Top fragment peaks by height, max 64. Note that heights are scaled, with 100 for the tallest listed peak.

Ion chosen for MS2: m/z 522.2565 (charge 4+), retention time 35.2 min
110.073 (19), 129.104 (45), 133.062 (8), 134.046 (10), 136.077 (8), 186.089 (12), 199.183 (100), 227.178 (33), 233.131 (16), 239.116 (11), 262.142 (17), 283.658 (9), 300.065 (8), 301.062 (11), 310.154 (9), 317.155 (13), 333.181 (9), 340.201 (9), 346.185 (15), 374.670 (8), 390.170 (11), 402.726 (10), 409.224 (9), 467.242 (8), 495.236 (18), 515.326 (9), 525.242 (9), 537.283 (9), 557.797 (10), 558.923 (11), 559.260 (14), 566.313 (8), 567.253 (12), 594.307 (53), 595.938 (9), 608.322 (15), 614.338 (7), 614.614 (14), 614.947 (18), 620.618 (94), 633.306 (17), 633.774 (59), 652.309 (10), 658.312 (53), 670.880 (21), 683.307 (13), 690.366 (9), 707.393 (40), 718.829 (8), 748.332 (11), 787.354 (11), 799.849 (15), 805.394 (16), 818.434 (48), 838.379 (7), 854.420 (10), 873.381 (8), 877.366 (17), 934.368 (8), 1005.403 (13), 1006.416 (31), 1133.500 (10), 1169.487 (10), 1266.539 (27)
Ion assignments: H immonium 110.073, y(1) 134.046, Y immonium 136.077, internal GQ 186.089, a(2) 199.183, b(2) 227.178, internal TH 239.116, y(2) 262.142, internal THA 310.154, y(5)++ 317.155, y(3) 333.181, y(6)++ 374.670, internal PYE 390.170, internal THAV 409.224, y(13)+++ 525.242, y(14)+++ 558.923, y(14)+++ isotope 559.260, y(16)+++ 620.618, y(5) 633.306, y(10)++ 633.774, y(17)+++ 658.312, y(11)++ 683.307, y(12)++ 718.829, y(6) 748.332, y(13)++ 787.354, y(8) 1006.416, y(9) 1169.487, y(10) 1266.539
Top hit: ILGQTHAVPYEEDHYAKD
Confidence in the match: confident
Other possibilities: n/a
Modified residues: none
Precursor mass error: +7.9 ppm
Matched intensity: 54%
Cleavages seen: 14 of 17
Protein: Sterile alpha motif domain-containing protein 7 (SAMD7, Q7Z3H4)
Measured neutral mass: 2084.997 Da

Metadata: The biological material was derived from Homo sapiens. Tandem mass spectra were obtained by HCD.